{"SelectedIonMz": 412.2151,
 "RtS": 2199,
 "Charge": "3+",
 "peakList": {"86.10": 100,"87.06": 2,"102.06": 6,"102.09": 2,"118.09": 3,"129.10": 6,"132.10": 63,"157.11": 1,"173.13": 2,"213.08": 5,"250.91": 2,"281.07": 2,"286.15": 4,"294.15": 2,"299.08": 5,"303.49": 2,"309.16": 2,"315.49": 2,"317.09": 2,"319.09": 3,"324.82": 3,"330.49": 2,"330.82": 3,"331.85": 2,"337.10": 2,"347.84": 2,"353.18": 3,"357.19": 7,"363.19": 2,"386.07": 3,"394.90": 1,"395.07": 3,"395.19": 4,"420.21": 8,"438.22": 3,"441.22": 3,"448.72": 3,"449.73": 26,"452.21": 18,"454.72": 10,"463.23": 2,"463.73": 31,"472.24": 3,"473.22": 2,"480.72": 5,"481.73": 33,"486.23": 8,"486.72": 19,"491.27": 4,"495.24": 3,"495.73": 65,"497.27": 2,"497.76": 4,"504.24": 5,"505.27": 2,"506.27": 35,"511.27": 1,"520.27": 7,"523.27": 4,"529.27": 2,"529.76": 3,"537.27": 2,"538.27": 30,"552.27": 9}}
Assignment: REAEM[+15.9949]RNSIL 0.99
Modifications: oxidation on M5
Elemental formula: C49H87N17O18S
Error: +8.0 ppm
Cleavages seen: 7 of 9
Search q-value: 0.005
Organism: Homo sapiens
Fragment annotation: 86.10 (immonium L/I) | 87.06 (immonium N) | 102.06 (immonium E) | 132.10 (y1) | 286.15 (b2) | 357.19 (b3) | 395.19 (b6++) | 452.21 (b7++) | 486.23 (b4) | 486.72 (b8-H2O++) | 495.73 (b8++) | 552.27 (b9++)

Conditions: Sampled organism(s): Homo sapiens. Proteolytic digestion was not part of the sample preparation. The instrument in this experiment was Q Exactive HF; ions were fragmented by HCD.